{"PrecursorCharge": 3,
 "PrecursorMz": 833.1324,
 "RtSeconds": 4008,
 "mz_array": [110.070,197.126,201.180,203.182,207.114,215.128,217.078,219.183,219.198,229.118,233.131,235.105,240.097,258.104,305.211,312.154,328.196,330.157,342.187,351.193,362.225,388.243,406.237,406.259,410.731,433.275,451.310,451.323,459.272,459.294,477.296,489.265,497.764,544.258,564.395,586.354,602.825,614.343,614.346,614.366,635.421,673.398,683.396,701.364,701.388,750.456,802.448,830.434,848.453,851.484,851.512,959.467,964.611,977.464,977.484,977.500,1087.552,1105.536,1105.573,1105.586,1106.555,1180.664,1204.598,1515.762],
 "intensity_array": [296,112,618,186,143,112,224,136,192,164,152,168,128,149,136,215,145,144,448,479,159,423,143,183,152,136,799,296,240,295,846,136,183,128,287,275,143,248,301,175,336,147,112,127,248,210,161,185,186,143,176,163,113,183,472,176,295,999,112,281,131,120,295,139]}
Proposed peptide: [+304.2054]-TAHSFEQVLTDITDAIK[+304.2054] (prob. 0.99)
Modified residues: an iTRAQ 8-plex tag on the N-terminus and an iTRAQ 8-plex tag on K17; Formula: C97[13C]14H181N27[15N]2O35; Precursor error: +2.7 ppm; Explained intensity: 39%; Cleavages seen: 14 of 16; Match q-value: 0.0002; Observed mass: 2496.375 Da; Order not shown by the fragments: T10-D11, D14-A15
Fragment assignments: 110.070 H immonium, 305.211 whole tag, 342.187 b(4)-H2O^2+, 351.193 b(4)^2+, 406.259 b(1), 451.323 y(1), 459.294 b(2)-H2O, 477.296 b(2), 564.395 y(2), 586.354 a(3), 602.825 b(8)^2+, 614.366 b(3), 701.364 b(10)-NH3^2+, 701.388 b(4), 750.456 y(4), 830.434 b(5)-H2O, 848.453 b(5), 851.512 y(5), 964.611 y(6), 977.500 b(6), 1087.552 b(7)-H2O, 1105.573 b(7), 1180.664 y(8), 1515.762 b(11)-H2O

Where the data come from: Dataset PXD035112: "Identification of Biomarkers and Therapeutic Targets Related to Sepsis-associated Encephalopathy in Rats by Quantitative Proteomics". Origin (species): Rattus norvegicus. Conditions of this sample: strain: Sprague-Dawley; material: whole brain tissue; time: 24 h after surgery; mixed groups: cecal ligation and puncture sepsis and sham surgery. Protein cleavage by trypsin. Instrument used: TripleTOF 5600.